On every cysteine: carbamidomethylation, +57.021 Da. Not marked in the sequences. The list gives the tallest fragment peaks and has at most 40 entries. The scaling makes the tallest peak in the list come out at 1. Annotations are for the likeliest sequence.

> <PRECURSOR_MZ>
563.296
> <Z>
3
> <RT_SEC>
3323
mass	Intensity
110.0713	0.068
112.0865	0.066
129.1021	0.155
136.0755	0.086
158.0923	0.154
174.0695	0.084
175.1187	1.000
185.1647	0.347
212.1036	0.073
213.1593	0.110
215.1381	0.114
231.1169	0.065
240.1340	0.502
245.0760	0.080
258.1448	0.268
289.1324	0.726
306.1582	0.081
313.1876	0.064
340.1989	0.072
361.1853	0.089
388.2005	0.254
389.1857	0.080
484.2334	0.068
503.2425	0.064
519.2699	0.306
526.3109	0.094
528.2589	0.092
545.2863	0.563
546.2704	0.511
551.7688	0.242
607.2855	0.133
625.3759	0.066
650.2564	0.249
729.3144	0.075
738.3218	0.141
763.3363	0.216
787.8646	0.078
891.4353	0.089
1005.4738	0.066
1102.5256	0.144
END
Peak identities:
mz,ion
175.1187,y1
158.0923,y1-NH3
215.1381,a2
526.3109,y4
136.0755,Y immonium
110.0713,H immonium
625.3759,y5
112.0865,R-NH3 immonium
313.1876,y5^2
Candidates: {"EIYKDANTQVHTLR": "60%"}
Observed mass: 1686.866 Da
Likely co-fragmented peptide: IVEDEPNKICEADR (3+), giving b2 213.1593, y3 361.1853, y5 650.2564, y6 763.3363, y7 891.4353, y8 1005.4738, y9 1102.5256

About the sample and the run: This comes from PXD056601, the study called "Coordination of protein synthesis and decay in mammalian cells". Taxonomy: Mus musculus. Cleavage enzyme: trypsin. The mass spectrometer used was Orbitrap Exploris 480, with HCD as the fragmentation method.